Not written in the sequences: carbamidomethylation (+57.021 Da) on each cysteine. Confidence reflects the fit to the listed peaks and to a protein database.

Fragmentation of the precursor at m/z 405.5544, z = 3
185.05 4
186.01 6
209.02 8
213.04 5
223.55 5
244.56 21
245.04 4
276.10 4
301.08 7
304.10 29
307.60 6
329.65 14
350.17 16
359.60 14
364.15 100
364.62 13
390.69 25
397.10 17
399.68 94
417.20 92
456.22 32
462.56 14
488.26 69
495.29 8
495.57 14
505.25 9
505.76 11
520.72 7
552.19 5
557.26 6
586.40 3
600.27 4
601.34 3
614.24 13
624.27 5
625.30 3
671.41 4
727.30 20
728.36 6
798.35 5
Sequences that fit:
- RPDTSGLALER, 99%
Modified residues: none; Precursor error: -0.1 ppm; Matched intensity: 61%; Backbone bonds with an ion: 6 of 10; Source protein: Pyruvate dehydrogenase (BAE27_12445, A0A1E7YKI3); Position in protein: 812-822; Taxon: Acidithiobacillus caldus
Fragment annotation:
185.05  b3++
244.56  y4++
301.08  y5++
304.10  y2+
307.60  b6++
329.65  y6++
364.15  b7++
390.69  b8-H2O++
417.20  y3+
456.22  b9++
488.26  y4+
557.26  b5+
614.24  b6+
727.30  b7+
798.35  b8+

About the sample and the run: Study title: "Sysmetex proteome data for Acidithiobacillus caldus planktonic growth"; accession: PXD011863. The origin of the sample is Acidithiobacillus caldus. Part of a biomining project studying planktonic and mineral-attached (biofilm) cells of acidophilic bacteria during chalcopyrite bioleaching, alone or in combinations and inoculation orders. This dataset holds proteomes of planktonic Acidithiobacillus caldus cells. Experimental condition: material: planktonic cells. The protein sample was treated with trypsin for digestion. Recorded on LTQ Orbitrap Elite. Fragments were measured at unit resolution, so match them within 0.5 m/z.